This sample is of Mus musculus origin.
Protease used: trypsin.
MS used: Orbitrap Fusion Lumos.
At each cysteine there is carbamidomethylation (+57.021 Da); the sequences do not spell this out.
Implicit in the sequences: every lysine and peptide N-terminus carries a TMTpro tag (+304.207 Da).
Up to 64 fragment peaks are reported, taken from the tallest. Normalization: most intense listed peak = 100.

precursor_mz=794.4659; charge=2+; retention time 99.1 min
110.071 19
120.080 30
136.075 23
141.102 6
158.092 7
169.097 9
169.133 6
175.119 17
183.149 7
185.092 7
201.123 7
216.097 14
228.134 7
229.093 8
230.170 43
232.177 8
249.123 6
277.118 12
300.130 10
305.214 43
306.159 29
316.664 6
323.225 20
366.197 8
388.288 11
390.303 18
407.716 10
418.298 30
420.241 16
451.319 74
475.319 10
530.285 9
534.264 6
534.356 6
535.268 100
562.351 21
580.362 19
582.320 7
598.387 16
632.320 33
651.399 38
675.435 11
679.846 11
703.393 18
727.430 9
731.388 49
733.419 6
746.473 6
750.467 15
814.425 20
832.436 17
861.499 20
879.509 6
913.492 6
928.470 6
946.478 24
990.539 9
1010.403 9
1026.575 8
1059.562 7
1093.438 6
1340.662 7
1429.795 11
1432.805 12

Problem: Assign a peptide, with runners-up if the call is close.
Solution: LGSLADEFK, firm

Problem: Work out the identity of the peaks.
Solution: y1 = 451.319, y2 = 598.387, y3 = 727.430, y5 = 913.492, y6 = 1026.575, b1 = 418.298, b2 = 475.319, b3 = 562.351, b4 = 675.435, b5 = 746.473, b6 = 861.499, b7 = 990.539, a1 = 390.303, a3 = 534.356, imm(F) = 120.080, intact tag = 305.214
Probable second peptide in the scan: DDPVTNLNNAFEVAEK, 3+, precursor 795.42. Ions: b2 = 535.268, y2 = 580.362, b3 = 632.320, y3 = 651.399, b4 = 731.388, y4 = 750.467, b5 = 832.436, y5 = 879.509, b6 = 946.478, b7 = 1059.562